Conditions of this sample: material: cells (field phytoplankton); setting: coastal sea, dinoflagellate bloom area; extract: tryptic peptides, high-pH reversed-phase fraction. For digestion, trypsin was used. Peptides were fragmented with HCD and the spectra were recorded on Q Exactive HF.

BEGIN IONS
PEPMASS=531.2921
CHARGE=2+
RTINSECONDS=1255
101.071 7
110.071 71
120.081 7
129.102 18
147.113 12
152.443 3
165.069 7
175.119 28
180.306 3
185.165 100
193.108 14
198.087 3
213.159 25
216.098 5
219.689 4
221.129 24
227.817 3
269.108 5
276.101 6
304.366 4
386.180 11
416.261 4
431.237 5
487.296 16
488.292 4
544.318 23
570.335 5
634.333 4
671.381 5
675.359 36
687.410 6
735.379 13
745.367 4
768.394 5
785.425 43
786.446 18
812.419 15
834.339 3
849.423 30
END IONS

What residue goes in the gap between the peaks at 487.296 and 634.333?
Observed difference: 147.037. Matching residue: methionine (M) with oxidation. Residue mass: 147.035.

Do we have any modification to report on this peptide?
Modified: yes (oxidation on M5).

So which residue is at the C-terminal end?
Arginine (R)

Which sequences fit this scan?
LVNTM[Oxidation]AAGLR - very strong, 99%

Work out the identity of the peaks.
175.119 [y1+], 185.165 [a2+], 213.159 [b2+], 416.261 [y4+], 487.296 [y5+], 570.335 [y6-CH4SO+], 634.333 [y6+], 671.381 [y7-CH4SO+], 735.379 [y7+], 785.425 [y8-CH4SO+], 849.423 [y8+]

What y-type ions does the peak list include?
y1, y4, y5, y6, y7 and y8.